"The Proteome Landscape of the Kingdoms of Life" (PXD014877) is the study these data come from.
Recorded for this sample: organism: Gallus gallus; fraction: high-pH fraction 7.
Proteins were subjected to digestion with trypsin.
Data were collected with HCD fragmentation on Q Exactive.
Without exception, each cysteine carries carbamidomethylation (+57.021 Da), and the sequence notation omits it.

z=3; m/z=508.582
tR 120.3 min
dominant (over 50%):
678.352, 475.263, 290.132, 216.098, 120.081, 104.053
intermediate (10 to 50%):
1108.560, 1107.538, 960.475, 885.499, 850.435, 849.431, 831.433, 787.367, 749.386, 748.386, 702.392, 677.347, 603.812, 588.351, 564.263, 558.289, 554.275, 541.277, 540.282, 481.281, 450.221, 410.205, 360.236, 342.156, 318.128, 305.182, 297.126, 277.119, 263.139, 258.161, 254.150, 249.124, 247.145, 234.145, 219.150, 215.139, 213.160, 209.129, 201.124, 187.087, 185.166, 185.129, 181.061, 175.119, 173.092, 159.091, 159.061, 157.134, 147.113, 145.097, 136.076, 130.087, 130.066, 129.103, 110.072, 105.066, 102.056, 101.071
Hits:
1. MWVFEENIN[+0.9840]GRK (prob. 0.99)
Modified residues: deamidation on N9 | Elemental formula: C68H102N18O20S | Calculated monoisotopic mass: 1522.7238 Da | Intensity explained: 38% | Protein match: Glycerol-3-phosphate dehydrogenase [NAD(+)] (GPD1L, F1P0W8) | Species: Gallus gallus | Measured neutral mass: 1522.724 Da
Annotation:
mz,ion
102.056,E immonium
104.053,M immonium
120.081,F immonium
129.103,y1-H2O+
130.087,y1-NH3+
147.113,y1+
159.091,W immonium
290.132,a2+
318.128,b2+
360.236,y3+
475.263,y4+
554.275,y9++
564.263,b4+
588.351,y5+
603.812,y10++
702.392,y6+
831.433,y7+
960.475,y8+
1107.538,y9+